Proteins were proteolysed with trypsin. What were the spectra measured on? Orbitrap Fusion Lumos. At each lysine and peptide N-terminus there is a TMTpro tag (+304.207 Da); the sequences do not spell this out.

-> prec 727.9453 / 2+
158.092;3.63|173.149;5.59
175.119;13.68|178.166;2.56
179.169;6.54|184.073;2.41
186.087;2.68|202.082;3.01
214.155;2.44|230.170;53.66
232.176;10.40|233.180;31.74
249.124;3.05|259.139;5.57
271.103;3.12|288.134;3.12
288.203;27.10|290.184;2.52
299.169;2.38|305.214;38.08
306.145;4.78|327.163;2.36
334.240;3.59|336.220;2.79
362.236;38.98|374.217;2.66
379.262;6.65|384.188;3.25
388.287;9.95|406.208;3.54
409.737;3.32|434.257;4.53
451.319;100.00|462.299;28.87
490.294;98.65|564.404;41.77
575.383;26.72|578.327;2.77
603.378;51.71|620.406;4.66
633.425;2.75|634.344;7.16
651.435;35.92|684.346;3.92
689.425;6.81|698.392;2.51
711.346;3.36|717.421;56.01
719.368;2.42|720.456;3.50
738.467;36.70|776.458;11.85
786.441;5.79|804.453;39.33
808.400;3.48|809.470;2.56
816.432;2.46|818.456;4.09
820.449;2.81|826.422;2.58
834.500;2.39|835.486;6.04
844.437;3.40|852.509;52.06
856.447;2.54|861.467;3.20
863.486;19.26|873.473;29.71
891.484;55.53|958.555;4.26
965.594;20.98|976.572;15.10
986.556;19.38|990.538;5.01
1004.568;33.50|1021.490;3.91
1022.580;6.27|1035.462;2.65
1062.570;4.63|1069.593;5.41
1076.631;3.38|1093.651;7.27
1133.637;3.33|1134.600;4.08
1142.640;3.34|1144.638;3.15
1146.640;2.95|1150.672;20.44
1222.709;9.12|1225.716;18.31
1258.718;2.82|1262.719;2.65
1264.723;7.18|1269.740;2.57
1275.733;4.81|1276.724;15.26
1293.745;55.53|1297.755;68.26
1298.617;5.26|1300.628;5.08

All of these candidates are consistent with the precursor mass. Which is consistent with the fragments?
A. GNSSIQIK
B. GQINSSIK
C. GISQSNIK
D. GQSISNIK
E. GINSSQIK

B.

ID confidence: 0.99
What each peak is:
  451.32 y1+
  564.40 y2+
  651.44 y3+
  738.47 y4+
  852.51 y5+
  965.59 y6+
  1093.65 y7+
  362.24 b1+
  490.29 b2+
  603.38 b3+
  717.42 b4+
  804.45 b5+
  891.48 b6+
  1004.57 b7+
  633.43 y3-H2O+
  720.46 y4-H2O+
  834.50 y5-H2O+
  835.49 y5-NH3+
  1076.63 y7-NH3+
  786.44 b5-H2O+
  873.47 b6-H2O+
  986.56 b7-H2O+
  334.24 a1+
  462.30 a2+
  575.38 a3+
  689.43 a4+
  776.46 a5+
  863.49 a6+
  976.57 a7+
  184.07 int. NS-H2O
  202.08 int. NS
  305.21 tag ion